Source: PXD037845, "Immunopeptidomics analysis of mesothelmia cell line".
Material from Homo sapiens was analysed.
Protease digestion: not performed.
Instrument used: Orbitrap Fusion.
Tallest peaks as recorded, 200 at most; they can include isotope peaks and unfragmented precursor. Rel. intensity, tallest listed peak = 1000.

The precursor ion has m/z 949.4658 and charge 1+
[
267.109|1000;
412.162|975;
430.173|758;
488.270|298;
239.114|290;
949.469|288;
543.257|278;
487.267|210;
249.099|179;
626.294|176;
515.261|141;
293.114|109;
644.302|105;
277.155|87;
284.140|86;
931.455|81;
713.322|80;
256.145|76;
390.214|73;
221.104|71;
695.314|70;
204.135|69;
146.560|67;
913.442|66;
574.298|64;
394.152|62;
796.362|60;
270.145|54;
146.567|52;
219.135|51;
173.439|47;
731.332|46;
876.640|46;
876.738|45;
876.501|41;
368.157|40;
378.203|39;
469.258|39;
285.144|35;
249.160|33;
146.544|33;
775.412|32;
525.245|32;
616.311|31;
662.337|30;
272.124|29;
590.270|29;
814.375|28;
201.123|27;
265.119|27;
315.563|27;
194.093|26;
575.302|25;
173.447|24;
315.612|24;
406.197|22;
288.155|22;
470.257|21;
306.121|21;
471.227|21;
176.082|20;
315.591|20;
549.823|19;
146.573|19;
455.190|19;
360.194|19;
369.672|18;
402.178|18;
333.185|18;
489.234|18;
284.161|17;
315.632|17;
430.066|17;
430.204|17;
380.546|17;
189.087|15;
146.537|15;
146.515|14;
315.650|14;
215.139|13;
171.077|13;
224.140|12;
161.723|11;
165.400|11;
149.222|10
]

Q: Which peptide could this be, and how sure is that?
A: HEYLTSTV
Reliability: 98%

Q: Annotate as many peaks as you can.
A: 219.135 y2, 267.109 b2, 430.173 b3, 543.257 b4, 644.302 b5, 731.332 b6, 201.123 y2-18, 288.155 y3-18, 525.245 b4-18, 626.294 b5-18, 713.322 b6-18, 814.375 b7-18, 239.114 a2, 402.178 a3, 515.261 a4, 616.311 a5, 931.455 precursor-18, 949.469 precursor, 171.077 int. TS-18, 189.087 int. TS, 215.139 int. LT, 249.160 int. YL-28, 265.119 int. EY-28, 277.155 int. YL, 293.114 int. EY, 360.194 int. YLT-18, 378.203 int. YLT, 406.197 int. EYL

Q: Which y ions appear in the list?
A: y2.

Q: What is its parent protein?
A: Actin filament-associated protein 1 (AFAP1, Q8N556), residues 17 to 24.